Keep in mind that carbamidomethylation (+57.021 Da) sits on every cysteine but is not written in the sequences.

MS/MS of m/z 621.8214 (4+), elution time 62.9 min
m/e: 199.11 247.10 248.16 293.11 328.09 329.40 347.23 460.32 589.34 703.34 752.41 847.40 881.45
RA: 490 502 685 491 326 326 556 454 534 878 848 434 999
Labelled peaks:
  248.16 y2 +TK
  347.23 y3 +V
  460.32 y4 +I
  589.34 y5 +E
  752.41 y6 +Y
  881.45 y7 +E
  703.34 b13^2+
  293.11 int. EY
Putative peptide: VDKDTPVNHQVGDVVEYEIVTK
Reliability: 90%
Modified residues: none; Chemical formula: C109H174N28O38; Monoisotopic mass: 2483.2544 Da; Error: +0.8 ppm; Matched intensity: 72%; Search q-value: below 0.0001; Source protein: Cell wall surface anchor family protein (SP_0463, A0A0H2UNM7); Position in protein: 206-227; Taxon: Streptococcus pneumoniae; Observed mass: 2483.256 Da; Order not shown by the fragments: V1-D13, T21-K22

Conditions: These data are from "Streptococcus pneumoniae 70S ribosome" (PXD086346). Origin (species): Streptococcus pneumoniae TIGR4. Experimental condition: strain: TIGR4; material: purified 70S ribosome; genotype: wild type; extract: in-gel trypsin digest, three gel slices. enzyme=trypsin. Mass spectrometer used: Q Exactive HF.